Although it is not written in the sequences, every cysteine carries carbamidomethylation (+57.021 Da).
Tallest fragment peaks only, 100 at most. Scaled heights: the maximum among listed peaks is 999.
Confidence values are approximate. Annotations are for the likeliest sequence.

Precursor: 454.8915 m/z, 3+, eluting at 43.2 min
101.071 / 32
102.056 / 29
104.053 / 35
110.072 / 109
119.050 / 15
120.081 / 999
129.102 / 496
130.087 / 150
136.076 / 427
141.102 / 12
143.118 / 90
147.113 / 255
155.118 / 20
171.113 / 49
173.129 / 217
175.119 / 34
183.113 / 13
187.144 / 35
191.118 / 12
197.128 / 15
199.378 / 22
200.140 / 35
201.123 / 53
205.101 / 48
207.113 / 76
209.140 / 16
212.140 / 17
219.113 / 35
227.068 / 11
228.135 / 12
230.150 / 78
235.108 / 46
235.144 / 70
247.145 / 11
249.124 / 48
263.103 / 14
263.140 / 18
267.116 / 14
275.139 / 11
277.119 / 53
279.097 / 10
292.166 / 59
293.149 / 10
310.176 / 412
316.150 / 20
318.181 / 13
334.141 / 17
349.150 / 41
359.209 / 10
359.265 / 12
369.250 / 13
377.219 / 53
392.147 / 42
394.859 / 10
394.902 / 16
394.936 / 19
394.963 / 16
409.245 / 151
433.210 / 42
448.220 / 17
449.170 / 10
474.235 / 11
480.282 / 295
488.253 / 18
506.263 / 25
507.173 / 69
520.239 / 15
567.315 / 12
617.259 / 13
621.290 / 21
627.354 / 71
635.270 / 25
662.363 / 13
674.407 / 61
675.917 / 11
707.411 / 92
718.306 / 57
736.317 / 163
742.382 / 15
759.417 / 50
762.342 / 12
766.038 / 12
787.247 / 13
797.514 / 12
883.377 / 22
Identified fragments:
102.056: immonium E
120.081: immonium F
129.102: y1-H2O
130.087: y1-NH3
136.076: immonium Y
143.118: internal-AV-CO
147.113: y1
171.113: internal-AV
191.118: internal-FA-CO
212.140: b2-H2O
219.113: internal-FA
230.150: b2
235.108: internal-DF-CO
235.144: internal-VY-CO
249.124: internal-FE-CO
263.103: internal-DF
263.140: internal-VY
277.119: internal-FE
292.166: y2-H2O
293.149: y2-NH3
310.176: y2
318.181: internal-FAV
334.141: internal-DFA
359.209: b3-H2O
377.219: b3
392.147: internal-FED
409.245: y3
433.210: internal-DFAV
449.170: internal-DDFA
480.282: y4
488.253: b4-H2O
506.263: b4
507.173: internal-FEDD
520.239: internal-KFED
621.290: b5
627.354: y5
718.306: b6-H2O
736.317: b6
742.382: y6
883.377: b7
Potential peptides:
1. TKFEDDFAVYK	confident, 99%
Calculated monoisotopic mass: 1361.6503 Da
Observed mass: 1361.653 Da
Order not shown by the fragments: T1-K2

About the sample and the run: Organism: Schistosoma mansoni. Protease for the digest: trypsin.